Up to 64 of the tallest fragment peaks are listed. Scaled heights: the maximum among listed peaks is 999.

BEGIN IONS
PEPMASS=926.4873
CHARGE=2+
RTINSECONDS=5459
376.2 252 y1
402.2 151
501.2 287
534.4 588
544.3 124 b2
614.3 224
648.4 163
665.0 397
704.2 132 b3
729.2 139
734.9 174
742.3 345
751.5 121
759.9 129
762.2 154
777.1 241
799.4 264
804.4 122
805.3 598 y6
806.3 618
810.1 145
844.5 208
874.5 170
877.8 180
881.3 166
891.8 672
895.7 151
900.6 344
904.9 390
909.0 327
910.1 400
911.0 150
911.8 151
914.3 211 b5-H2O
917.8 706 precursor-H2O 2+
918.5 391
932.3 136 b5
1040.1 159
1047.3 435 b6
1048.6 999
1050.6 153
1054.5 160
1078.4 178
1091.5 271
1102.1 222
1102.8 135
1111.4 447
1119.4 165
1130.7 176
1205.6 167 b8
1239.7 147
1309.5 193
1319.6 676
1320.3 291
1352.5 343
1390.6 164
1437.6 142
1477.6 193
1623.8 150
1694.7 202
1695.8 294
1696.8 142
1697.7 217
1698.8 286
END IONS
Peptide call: [TMT6plex]-WQC[Carbamidomethyl]VEDASGTLK[TMT6plex] (good)
Mods: a TMT 6/10/11-plex tag on the N-terminus, carbamidomethylation on C3 and a TMT 6/10/11-plex tag on K12
Elemental formula: C75[13C]8H132N18[15N]2O25S
Precursor mass error: -0.1 ppm
Matched intensity: 16%
Cleavages seen: 6 of 11
Taxon: Mus musculus
Observed mass: 1850.960 Da
Order taken from the database: W1-Q2, V4-E5, A7-S8, G9-L11

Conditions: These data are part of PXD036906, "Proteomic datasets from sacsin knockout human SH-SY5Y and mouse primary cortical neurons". Species sampled: Mus musculus. Peptides were generated by digestion with trypsin. These are CID spectra. The fragment scans are low resolution (about ±0.5 m/z).